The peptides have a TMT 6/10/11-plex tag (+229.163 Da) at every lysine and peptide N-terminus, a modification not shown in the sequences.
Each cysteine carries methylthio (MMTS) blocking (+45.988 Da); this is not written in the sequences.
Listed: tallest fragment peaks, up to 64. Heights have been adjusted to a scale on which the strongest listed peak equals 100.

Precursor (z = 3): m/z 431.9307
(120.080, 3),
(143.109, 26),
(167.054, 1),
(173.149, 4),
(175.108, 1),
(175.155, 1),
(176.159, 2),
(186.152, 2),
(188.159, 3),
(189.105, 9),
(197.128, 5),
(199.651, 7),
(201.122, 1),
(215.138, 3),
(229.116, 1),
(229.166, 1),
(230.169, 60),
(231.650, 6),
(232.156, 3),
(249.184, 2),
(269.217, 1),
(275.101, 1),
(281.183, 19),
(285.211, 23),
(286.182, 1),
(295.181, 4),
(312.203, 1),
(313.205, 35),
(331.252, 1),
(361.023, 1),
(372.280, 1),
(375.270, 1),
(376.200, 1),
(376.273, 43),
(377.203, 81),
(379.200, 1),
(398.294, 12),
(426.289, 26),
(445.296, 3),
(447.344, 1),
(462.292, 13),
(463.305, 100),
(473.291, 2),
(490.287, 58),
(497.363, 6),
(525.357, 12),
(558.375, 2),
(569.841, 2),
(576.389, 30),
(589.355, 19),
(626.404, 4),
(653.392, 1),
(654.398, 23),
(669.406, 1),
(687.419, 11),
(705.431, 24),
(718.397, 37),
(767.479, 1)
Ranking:
1) M[+15.9949]LVELSK | near certain, 99%
Elemental formula: C52[13C]8H106N10[15N]2O16S
Error: -5.9 ppm
Share of listed intensity explained: 73%
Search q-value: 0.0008
Observed mass: 1292.770 Da
Interpreted peaks: 201.122 [int(LS)] | 229.116 [int(VE)] | 230.169 [cleaved tag] | 232.156 [y2++] | 376.273 [y1] | 377.203 [b1] | 426.289 [b2-CH4SO] | 445.296 [y2-H2O] | 462.292 [a2] | 463.305 [y2] | 490.287 [b2] | 525.357 [b3-CH4SO] | 558.375 [y3-H2O] | 576.389 [y3] | 589.355 [b3] | 654.398 [b4-CH4SO] | 687.419 [y4-H2O] | 705.431 [y4] | 718.397 [b4] | 767.479 [b5-CH4SO]

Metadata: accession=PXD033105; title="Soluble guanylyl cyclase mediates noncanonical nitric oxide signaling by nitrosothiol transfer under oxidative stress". The study covers Mus musculus and Rattus norvegicus. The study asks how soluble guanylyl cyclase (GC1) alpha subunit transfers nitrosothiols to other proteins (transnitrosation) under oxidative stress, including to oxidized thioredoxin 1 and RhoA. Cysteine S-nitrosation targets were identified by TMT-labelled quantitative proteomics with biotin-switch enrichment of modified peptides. Proteins digested with trypsin, TMT 10-plex labelled, pooled, high-pH RP fractionated; biotinylated (formerly S-nitrosated) peptides enriched by avidin affinity; nano-LC C18 on Orbitrap, data-dependent CID MS/MS. Peptides were produced with trypsin as the protease. Tandem mass spectra were obtained on Q Exactive HF.